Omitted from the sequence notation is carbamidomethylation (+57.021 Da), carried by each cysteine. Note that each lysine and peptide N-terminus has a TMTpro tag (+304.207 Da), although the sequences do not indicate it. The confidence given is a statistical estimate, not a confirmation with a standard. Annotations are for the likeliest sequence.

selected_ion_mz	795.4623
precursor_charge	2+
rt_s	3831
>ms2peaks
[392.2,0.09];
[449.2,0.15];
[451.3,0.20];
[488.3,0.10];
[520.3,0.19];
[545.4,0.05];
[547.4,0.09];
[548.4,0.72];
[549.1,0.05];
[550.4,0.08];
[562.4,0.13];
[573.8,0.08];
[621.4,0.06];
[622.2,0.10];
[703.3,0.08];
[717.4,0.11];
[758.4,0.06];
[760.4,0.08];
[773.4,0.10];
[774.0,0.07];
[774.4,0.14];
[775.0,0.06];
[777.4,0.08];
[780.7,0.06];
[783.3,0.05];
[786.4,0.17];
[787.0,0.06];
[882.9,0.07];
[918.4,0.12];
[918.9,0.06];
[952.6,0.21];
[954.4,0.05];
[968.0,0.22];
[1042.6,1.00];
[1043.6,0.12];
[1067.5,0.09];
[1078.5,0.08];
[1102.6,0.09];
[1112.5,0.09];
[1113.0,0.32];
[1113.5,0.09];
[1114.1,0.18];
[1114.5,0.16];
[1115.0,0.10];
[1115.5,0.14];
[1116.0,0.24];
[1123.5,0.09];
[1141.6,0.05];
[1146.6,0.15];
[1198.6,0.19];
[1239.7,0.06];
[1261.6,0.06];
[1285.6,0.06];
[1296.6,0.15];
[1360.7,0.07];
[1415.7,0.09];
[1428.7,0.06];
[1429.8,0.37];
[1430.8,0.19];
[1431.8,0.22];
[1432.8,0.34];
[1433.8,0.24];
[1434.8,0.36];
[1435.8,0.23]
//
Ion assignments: {"488.3": "y4", "1042.6": "y9", "1141.6": "y10", "1198.6": "y11", "392.2": "b1", "449.2": "b2", "548.4": "b3", "758.4": "b5", "1102.6": "b8", "1415.7": "b11", "520.3": "a3", "786.4": "prec-H2O²⁺", "1043.6": "y9 iso1"}
Match: SGVPINTETIVR (0.99)
Modified residues: only the fixed ones
Elemental formula: C63[13C]7H121N17[15N]2O22
Mass error: -0.5 ppm
Bonds covered: 6 of 11
Source protein: 4-hydroxy-tetrahydrodipicolinate synthase (dapA, A0A291QGG1)
Location: 148-159
Order not fixed by the main ion series: P4-I5, N6-E8, T9-V11

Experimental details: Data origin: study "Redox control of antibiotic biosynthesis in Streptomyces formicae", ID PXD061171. The sample material stems from Streptomyces formicae. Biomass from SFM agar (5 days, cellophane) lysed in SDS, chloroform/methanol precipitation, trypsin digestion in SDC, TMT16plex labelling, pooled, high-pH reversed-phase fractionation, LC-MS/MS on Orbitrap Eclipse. Sample conditions: material: whole-cell biomass; medium: SFM agar; time: 5 days growth. Protease: trypsin. Mass spectrometer Orbitrap Eclipse, fragmentation CID. The fragment scans are low resolution (about ±0.5 m/z).